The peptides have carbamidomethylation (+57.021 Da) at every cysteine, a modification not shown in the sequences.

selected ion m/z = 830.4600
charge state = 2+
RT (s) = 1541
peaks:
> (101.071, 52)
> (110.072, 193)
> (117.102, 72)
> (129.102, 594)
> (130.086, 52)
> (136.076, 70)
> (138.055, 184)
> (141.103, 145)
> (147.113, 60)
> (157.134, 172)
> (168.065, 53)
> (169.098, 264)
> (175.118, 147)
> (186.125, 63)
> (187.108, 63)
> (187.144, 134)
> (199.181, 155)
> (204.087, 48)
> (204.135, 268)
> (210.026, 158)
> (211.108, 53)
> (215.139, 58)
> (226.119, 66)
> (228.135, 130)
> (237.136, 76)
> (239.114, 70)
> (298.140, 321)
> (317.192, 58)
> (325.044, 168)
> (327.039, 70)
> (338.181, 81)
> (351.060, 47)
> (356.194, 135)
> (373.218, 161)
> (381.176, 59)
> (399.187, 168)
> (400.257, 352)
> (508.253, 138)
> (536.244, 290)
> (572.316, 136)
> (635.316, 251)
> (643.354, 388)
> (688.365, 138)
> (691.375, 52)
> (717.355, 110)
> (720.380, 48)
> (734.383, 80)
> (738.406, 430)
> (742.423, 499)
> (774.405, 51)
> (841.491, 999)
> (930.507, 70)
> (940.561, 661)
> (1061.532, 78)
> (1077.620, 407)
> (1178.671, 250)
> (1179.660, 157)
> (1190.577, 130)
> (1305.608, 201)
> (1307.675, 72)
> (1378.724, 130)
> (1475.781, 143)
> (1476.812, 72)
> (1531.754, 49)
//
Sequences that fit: {"ALPAETHVVVAAQPTR": 0.99}
Mods: none | Formula: C73H122N22O22 | Theoretical neutral mass: 1658.9104 Da | Share of listed intensity explained: 60% | Bonds covered: 11 of 15 | Stretches of unproven order: A1-L2, A4-E5, A12-Q13, P14-T15
Peak assignments:
y8	841.491
y9	940.561
y7	742.423
y14++	738.406
y10	1077.620
y6	643.354
internal-PAE	298.140
internal-PAETH	536.244
internal-PA	169.098
internal-PAETHV	635.316
y11	1178.671
imm H	110.072
a2	157.134
internal-PAET	399.187
y3	373.218
y1	175.118
internal-PA-CO	141.103
y14	1475.781
y5	572.316
y3-NH3	356.194
y13	1378.724
internal-THV	338.181
internal-HV	237.136
internal-TH	239.114
internal-QP	226.119
imm Q	101.071
b7	720.380

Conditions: The biological source of the sample is Homo sapiens. Sample details: material: ejaculated spermatozoa. Proteins were subjected to digestion with trypsin. The spectra were recorded with HCD fragmentation.